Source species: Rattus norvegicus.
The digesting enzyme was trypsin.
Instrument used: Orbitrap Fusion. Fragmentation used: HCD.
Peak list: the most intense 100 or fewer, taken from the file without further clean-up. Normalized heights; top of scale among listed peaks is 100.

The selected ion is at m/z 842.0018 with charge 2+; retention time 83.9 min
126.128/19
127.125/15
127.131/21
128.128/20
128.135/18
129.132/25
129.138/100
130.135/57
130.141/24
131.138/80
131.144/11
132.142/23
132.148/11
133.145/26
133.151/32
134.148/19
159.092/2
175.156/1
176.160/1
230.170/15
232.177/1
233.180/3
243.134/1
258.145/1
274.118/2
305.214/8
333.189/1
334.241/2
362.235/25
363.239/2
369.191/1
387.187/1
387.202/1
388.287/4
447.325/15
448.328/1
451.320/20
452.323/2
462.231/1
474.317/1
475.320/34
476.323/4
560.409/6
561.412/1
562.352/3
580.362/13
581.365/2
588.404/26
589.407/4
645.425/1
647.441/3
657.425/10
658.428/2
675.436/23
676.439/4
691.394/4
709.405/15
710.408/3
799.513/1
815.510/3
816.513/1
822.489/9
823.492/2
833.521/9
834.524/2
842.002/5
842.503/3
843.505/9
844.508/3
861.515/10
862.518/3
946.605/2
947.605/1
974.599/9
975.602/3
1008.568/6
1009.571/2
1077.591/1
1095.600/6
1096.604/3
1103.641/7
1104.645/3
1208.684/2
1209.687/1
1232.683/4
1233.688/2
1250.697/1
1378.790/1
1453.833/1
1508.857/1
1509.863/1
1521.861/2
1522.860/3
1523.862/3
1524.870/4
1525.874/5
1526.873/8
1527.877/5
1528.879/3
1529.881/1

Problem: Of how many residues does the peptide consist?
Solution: 9 amino acid residues.

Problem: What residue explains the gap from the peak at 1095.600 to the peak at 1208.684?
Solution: Spacing 113.084 -> leucine or isoleucine (L/I), residue mass 113.084.

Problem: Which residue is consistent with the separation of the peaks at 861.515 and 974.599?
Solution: Peak-to-peak difference 113.084; matches leucine or isoleucine (L/I), residue mass 113.084.

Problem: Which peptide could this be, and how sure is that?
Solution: [TMTpro]-GLLSWIEEK[TMTpro] - 99%

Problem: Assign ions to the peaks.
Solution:
* 129.138 = tag reporter
* 131.138 = tag reporter
* 130.135 = tag reporter
* 475.320 = b2
* 133.151 = tag reporter
* 588.404 = b3
* 133.145 = tag reporter
* 362.235 = b1
* 129.132 = tag reporter
* 130.141 = tag reporter
* 132.142 = tag reporter
* 675.436 = b4
* 127.131 = tag reporter
* 128.128 = tag reporter
* 451.320 = y1
* 134.148 = tag reporter
* 126.128 = tag reporter
* 128.135 = tag reporter
* 709.405 = y3
* 127.125 = tag reporter
* 447.325 = a2
* 580.362 = y2
* 131.144 = tag reporter
* 132.148 = tag reporter
* 861.515 = b5
* 657.425 = b4-H2O
* 822.489 = y4
* 833.521 = a5
* 974.599 = b6
* 305.214 = whole tag
* 1103.641 = b7
* 560.409 = a3
* 1095.600 = y6
* 1008.568 = y5
* 842.002 = p^2
* 676.439 = b4 isotope
* 476.323 = b2 isotope
* 691.394 = y3-H2O
* 589.407 = b3 isotope
* 1232.683 = b8
* 710.408 = y3 isotope
* 842.503 = p^2 isotope
* 975.602 = b6 isotope
* 862.518 = b5 isotope
* 647.441 = a4
* 1104.645 = b7 isotope
* 1096.604 = y6 isotope
* 562.352 = y2-H2O
* 334.241 = a1
* 834.524 = a5 isotope
* 1208.684 = y7
* 452.323 = y1 isotope
* 946.605 = a6
* 823.492 = y4 isotope
* 159.092 = imm(W)
* 658.428 = b4-H2O isotope
* 274.118 = int. SW
* 363.239 = b1 isotope
* 1233.688 = b8 isotope
* 581.365 = y2 isotope
* 1009.571 = y5 isotope
* 448.328 = a2 isotope
* 369.191 = int. LSW-H2O
* 1209.687 = y7 isotope
* 561.412 = a3 isotope
* 1077.591 = y6-H2O
* 243.134 = int. IE
* 947.605 = a6 isotope
* 387.202 = int. LSW